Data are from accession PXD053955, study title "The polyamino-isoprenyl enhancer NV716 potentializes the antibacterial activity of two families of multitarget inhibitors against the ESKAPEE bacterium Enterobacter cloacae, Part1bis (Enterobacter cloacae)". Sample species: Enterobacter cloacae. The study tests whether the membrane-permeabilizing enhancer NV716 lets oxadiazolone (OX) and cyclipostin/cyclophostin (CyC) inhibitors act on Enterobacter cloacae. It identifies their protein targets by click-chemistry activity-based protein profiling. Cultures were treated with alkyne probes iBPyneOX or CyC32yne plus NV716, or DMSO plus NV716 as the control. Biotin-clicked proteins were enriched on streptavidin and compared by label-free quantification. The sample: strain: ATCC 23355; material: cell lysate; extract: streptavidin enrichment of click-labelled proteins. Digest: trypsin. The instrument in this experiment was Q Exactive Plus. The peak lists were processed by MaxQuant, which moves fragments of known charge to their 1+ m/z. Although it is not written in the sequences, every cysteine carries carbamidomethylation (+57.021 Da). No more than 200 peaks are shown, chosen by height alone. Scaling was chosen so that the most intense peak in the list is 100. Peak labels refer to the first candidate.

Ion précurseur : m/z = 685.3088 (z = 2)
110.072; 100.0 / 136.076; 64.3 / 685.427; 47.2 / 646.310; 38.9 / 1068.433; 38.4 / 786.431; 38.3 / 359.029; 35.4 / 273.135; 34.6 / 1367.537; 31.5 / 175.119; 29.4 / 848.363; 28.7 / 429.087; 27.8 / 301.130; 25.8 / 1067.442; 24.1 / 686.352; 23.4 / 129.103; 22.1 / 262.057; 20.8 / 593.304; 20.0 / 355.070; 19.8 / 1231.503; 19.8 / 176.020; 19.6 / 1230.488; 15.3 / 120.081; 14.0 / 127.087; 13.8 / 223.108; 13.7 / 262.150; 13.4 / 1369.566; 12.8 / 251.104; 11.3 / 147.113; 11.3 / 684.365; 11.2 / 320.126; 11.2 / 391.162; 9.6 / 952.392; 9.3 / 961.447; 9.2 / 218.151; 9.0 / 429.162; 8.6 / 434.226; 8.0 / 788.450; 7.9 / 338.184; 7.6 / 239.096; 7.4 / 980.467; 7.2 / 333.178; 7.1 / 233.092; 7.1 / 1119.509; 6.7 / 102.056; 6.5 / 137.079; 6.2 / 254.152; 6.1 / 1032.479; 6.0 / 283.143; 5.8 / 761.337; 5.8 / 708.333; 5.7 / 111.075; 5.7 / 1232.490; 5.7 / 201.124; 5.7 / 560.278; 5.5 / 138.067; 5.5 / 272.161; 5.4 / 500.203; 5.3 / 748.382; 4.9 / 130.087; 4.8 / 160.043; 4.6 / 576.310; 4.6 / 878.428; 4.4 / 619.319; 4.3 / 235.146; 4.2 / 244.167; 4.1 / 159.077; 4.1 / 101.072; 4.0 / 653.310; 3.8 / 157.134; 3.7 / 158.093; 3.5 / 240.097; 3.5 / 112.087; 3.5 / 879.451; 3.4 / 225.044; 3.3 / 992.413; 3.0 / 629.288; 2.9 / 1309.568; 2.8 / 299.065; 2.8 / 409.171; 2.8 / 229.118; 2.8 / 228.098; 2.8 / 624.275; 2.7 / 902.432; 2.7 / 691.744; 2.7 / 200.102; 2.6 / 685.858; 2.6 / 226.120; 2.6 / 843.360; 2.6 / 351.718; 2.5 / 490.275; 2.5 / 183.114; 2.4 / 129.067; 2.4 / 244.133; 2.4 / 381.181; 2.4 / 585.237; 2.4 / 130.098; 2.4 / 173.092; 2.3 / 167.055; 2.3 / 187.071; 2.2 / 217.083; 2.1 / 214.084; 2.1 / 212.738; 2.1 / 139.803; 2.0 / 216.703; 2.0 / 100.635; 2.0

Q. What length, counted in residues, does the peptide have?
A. The peptide has 13 residues.

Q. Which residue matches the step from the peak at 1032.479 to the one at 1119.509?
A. The gap is 87.030, which matches serine (S), residue mass 87.032.

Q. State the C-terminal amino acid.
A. K, lysine.

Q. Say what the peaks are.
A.
* 147.113 = y1
* 218.151 = y2
* 333.178 = y3
* 434.226 = y4
* 646.310 = y6
* 761.337 = y7
* 848.363 = y8
* 961.447 = y9
* 1032.479 = y10
* 1119.509 = y11
* 251.104 = b2
* 409.171 = b4
* 129.103 = y1-H2O
* 130.087 = y1-NH3
* 201.124 = y2-NH3
* 629.288 = y6-NH3
* 233.092 = b2-H2O
* 320.126 = b3-H2O
* 391.162 = b4-H2O
* 223.108 = a2
* 381.181 = a4
* 254.152 = internal SAI-H2O
* 272.161 = internal SAI
* 429.162 = internal DPDT
* 500.203 = internal PDTN(deam)A
* 136.076 = Y immonium
* 137.079 = Y immonium 13C

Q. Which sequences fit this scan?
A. YSSAISDPDTN(deam)AK
ID confidence: confident
Could also be: none in contention

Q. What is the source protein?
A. 2-oxoglutarate dehydrogenase E1 component (sucA, A0ABD0BRS9), residues 76 to 88 (shared; other genes: 5).

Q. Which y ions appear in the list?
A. y1, y2, y3, y4, y6, y7, y8, y9, y10 and y11.

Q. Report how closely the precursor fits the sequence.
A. With a calculated m/z of 685.3095, the error comes to -1.1 ppm.